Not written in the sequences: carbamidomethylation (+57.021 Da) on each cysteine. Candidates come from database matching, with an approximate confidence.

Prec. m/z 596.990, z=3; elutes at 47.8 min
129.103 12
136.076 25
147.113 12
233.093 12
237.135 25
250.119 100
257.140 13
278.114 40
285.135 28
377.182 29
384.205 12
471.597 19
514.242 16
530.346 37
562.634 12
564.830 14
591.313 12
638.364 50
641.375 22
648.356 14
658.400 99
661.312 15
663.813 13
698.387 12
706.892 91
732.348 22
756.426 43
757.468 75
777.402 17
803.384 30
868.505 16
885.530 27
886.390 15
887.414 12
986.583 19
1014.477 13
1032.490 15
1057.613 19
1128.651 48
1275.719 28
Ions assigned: 147.11 = y1, 530.35 = y4, 658.40 = y5, 757.47 = y6, 885.53 = y7, 986.58 = y8, 1057.61 = y9, 1128.65 = y10, 564.83 = y10 2+, 1275.72 = y11, 638.36 = y11 2+, 706.89 = y12 2+, 471.60 = y12 3+, 756.43 = y13 2+, 278.11 = b2, 377.18 = b3, 514.24 = b4, 661.31 = b5, 732.35 = b6, 803.38 = b7, 1032.49 = b9, 129.10 = y1-H2O, 641.38 = y5-NH3, 868.51 = y7-NH3, 887.41 = b8-NH3, 1014.48 = b9-H2O, 250.12 = a2, 591.31 = p-NH3 3+, 237.14 = int(VH), 257.14 = int(HF-CO), 285.14 = int(HF), 384.21 = int(VHF), 136.08 = Imm-Y
Candidate peptides:
  NYVHFAATQVQNRIK - 99%
Modifications: none; Calculated monoisotopic mass: 1787.9431 Da; Intensity explained: 92%; Observed mass: 1787.948 Da; Stretches of unproven order: N1-Y2, N12-I14

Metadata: The specimen is from Homo sapiens. Conditions of this sample: strain: U2OS; treatment: untreated; time: 0 h; extract: His10-SUMO-2 conjugate purification (denaturing). Peptides were generated by digestion with trypsin. Fragmentation method: HCD.